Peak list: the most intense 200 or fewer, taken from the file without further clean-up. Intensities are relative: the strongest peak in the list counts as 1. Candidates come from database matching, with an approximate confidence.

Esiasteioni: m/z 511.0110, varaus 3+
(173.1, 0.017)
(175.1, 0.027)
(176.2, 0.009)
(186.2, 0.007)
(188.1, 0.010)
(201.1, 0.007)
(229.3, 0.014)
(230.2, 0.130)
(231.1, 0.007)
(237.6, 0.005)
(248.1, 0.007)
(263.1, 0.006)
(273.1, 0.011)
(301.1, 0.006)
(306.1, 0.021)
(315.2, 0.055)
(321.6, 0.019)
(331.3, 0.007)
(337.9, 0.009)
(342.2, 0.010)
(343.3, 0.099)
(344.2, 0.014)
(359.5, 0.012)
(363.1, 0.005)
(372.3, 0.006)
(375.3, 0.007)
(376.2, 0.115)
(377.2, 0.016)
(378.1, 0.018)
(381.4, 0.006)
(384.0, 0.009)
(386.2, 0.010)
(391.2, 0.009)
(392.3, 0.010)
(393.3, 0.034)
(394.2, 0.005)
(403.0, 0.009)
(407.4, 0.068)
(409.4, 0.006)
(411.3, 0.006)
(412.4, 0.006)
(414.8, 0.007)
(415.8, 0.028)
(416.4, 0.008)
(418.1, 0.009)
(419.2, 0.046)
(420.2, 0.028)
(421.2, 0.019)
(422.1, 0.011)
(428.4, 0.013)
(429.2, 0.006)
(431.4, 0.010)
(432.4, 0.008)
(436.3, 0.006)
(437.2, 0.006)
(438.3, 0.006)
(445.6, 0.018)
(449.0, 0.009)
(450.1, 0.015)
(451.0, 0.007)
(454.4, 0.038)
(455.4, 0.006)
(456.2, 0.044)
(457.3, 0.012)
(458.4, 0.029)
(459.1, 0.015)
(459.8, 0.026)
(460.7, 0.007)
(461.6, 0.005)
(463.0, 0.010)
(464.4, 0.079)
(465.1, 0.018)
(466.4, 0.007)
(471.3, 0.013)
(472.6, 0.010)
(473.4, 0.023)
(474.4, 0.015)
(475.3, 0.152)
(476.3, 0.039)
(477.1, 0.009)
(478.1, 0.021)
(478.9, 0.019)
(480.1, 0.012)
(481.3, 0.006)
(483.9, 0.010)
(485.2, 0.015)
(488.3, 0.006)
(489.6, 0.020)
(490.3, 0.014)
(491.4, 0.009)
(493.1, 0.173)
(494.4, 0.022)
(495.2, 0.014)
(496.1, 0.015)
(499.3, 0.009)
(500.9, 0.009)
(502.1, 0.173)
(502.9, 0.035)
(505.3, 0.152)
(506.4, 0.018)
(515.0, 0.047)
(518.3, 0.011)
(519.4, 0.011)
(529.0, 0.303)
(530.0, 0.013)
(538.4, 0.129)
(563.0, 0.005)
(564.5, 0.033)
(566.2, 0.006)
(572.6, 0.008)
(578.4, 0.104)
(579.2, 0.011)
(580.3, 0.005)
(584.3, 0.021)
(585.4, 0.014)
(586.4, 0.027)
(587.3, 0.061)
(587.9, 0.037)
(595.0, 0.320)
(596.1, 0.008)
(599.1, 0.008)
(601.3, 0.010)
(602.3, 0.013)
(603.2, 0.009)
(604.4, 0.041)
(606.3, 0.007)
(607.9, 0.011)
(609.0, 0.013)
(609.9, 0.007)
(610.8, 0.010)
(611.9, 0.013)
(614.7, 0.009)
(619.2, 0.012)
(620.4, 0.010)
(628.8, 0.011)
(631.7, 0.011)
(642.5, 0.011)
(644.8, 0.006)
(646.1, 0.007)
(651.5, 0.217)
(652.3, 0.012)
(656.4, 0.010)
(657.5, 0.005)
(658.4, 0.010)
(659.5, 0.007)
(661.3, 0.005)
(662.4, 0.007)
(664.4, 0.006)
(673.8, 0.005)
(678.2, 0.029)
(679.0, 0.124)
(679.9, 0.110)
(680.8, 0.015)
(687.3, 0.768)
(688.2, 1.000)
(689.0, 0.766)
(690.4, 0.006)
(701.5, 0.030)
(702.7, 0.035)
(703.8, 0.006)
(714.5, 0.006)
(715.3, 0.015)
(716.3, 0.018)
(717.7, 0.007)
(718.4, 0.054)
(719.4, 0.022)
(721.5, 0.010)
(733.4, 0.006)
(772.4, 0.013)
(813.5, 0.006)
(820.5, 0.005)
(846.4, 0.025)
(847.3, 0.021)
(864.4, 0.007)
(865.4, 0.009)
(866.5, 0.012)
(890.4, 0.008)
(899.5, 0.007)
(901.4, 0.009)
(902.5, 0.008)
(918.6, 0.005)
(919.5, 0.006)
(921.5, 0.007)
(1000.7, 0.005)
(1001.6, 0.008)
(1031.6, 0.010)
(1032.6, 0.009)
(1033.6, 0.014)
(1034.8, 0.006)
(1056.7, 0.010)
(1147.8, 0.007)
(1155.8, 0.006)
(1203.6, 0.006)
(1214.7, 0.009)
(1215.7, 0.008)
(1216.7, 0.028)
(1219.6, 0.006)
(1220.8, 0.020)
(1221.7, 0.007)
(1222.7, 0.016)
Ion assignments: 315.2: a1, 343.3: b1, 376.2: y1, 377.2: y1 13C, 407.4: b3^2+, 456.2: b2, 457.3: b2 13C, 464.4: b4^2+, 475.3: y2, 476.3: y2 13C, 505.3: p-18^3+, 529.0: b5^2+, 538.4: y5^2+, 578.4: b6^2+, 587.3: y3-17, 595.0: y6^2+, 604.4: y3, 718.4: y4, 719.4: y4 13C
Candidates:
1. [+229.1629]-IIK[+229.1629]NEVK[+229.1629] | 0.99
Mods: a TMT 6/10/11-plex tag on the N-terminus, a TMT 6/10/11-plex tag on K3 and a TMT 6/10/11-plex tag on K7
Formula: C62[13C]12H130N13[15N]3O17
Calculated mass: 1530.0113 Da
Matched intensity: 25%
Bonds covered: 6 of 6
From protein: Large ribosomal subunit protein eL14 (RPL14, P50914)
Position in protein: 122-128
Taxon: Homo sapiens
Precursor neutral mass: 1530.011 Da
Residues the ladder does not order: none

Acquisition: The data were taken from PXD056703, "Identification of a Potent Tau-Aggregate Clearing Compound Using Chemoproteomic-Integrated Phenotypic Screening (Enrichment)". The sample derives from Homo sapiens. The sample: strain: SH-SY5Y; material: cell lysate; extract: streptavidin enrichment of probe-labelled proteins. Digestion enzyme: trypsin. Setup: Orbitrap Fusion Lumos, CID. Fragment m/z values are accurate only to about 0.5.